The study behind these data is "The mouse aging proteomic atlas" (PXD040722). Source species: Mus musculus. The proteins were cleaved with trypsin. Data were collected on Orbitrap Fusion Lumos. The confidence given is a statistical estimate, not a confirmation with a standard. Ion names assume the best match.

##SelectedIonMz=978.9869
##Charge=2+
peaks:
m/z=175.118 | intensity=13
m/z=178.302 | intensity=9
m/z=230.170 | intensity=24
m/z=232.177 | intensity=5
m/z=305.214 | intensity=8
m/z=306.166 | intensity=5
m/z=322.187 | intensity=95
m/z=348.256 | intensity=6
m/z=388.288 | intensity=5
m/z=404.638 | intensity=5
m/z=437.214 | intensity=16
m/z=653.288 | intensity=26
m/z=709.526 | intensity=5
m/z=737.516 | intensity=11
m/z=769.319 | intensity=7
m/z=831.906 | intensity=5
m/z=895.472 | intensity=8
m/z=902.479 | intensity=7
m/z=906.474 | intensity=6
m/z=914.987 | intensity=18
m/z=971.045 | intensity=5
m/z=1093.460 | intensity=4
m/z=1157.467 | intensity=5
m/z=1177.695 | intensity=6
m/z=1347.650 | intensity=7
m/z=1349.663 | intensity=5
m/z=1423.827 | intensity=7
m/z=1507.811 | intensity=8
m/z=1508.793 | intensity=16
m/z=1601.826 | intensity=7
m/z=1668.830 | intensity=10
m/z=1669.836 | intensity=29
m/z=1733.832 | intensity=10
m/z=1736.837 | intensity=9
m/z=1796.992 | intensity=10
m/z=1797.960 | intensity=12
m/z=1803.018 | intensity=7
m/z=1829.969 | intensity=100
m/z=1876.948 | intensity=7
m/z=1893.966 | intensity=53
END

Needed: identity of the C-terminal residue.
Arginine, written R.

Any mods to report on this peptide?
Yes, it has a TMTpro tag on the N-terminus, a TMTpro tag on K1, oxidation on M4 and oxidation on M5.

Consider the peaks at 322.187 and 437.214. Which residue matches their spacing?
Taking the difference yields 115.027, in agreement with aspartate (D), residue mass 115.027.

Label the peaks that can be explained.
y1 +R 175.118; y2 +F 322.187; y3 +D 437.214; y5 +TD 653.288; b1 +[+304.2071]-K[+304.2071] 737.516; a1 709.526; tag ion 305.214

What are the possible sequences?
[+304.2071]-K[+304.2071]TGM[+15.9949]M[+15.9949]DTDDFR (0.99)

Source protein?
F-actin cross-linking protein (Actn1, A1BN54), residues 762 to 772.